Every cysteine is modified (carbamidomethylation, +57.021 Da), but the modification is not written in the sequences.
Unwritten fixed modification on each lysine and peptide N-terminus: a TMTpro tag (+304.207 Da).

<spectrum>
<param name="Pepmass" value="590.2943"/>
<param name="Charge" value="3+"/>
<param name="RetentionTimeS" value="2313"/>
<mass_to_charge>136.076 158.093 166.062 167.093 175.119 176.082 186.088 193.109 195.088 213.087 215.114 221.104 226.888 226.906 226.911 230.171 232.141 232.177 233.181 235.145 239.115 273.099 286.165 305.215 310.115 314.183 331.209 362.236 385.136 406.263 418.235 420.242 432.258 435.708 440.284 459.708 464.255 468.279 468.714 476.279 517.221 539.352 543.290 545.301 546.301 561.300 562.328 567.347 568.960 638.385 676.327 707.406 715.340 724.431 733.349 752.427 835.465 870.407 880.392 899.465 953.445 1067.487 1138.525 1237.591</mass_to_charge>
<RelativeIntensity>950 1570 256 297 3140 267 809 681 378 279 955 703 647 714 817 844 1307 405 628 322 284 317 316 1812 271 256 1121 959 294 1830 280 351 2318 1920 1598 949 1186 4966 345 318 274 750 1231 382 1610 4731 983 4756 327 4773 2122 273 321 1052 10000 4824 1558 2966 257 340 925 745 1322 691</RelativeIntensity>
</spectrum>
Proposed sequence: YVANM(+15.99)HGDETVGR, probability 99%
Elemental formula: C68[13C]7H118N20[15N]2O25S
Monoisotopic mass: 1767.8535 Da
Precursor mass error: +4.3 ppm
Share of listed intensity explained: 79%
Cleavages seen: 12 of 12
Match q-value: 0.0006
Taxon: Rattus norvegicus
Precursor neutral mass: 1767.861 Da
Order not fixed by the main ion series: none
Peak annotations:
y7	733.349
b1	468.279
b4	752.427
b3	638.385
b2	567.347
y5	561.300
y1	175.119
y8	870.407
y4	432.258
y6	676.327
y8^2+	435.708
whole tag	305.215
a1	440.284
y1-NH3	158.093
b5-CH4SO	835.465
y11-CH4SO	1138.525
y2	232.141
y5-H2O	543.290
y3	331.209
a4	724.431
y2-NH3	215.114
Y immonium	136.076
y9-CH4SO	953.445
internal-AN	186.088
a2	539.352
y10-CH4SO	1067.487
y12-CH4SO	1237.591
internal-HG	195.088
b5	899.465
precursor-CH4SO^3+	568.960
y7-H2O	715.340
internal-HG-CO	167.093
internal-HGD	310.115
y3-NH3	314.183

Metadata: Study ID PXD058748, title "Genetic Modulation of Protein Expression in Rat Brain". Species: Rattus norvegicus. Experimental condition: material: whole brain. The digesting enzyme was trypsin. MS/MS on Orbitrap Fusion, fragmentation by HCD.